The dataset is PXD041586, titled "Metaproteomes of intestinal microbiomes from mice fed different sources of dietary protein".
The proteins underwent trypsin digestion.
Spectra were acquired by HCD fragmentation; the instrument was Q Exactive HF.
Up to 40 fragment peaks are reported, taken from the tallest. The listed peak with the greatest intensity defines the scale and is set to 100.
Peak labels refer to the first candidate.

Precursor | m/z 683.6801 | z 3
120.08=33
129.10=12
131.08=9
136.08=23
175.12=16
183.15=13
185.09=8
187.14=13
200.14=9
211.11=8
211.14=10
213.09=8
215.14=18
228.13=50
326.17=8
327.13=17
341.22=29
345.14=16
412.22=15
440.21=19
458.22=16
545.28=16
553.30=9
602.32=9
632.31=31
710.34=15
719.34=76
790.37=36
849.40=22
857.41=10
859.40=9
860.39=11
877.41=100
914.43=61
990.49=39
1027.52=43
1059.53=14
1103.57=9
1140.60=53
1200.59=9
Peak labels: 175.12 y1 +R | 545.28 y4 +NQQ | 632.31 y5 +S | 719.34 y6 +S | 790.37 y7 +A | 877.41 y8 +S | 990.49 y9 +L | 1103.57 y10 +L | 345.14 b3 +ETN | 458.22 b4 +L | 849.40 b7 +LYD | 1059.53 b9 +PL | 859.40 y8-H2O | 860.39 y8-NH3 | 213.09 b2-H2O | 327.13 b3-H2O | 440.21 b4-H2O | 553.30 b5-H2O | 183.15 int(PL-CO) | 200.14 int(NL-CO) | 211.14 int(PL) | 228.13 int(NL) | 326.17 int(DPL) | 341.22 int(NLL) | 136.08 imm Y
Top hit: ETNLLYDPLLSASSNQQR
Reliability: almost certain, 99%
Runners-up: none
Modified residues: none
Formula: C87H141N25O32
Monoisotopic mass: 2048.0174 Da
Share of listed intensity explained: 66%
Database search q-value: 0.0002
Protein match: Glutamyl aminopeptidase (Enpep, P16406)
Precursor neutral mass: 2048.018 Da
Residues whose order the peaks leave open: E1-N3, L5-D7, N15-Q17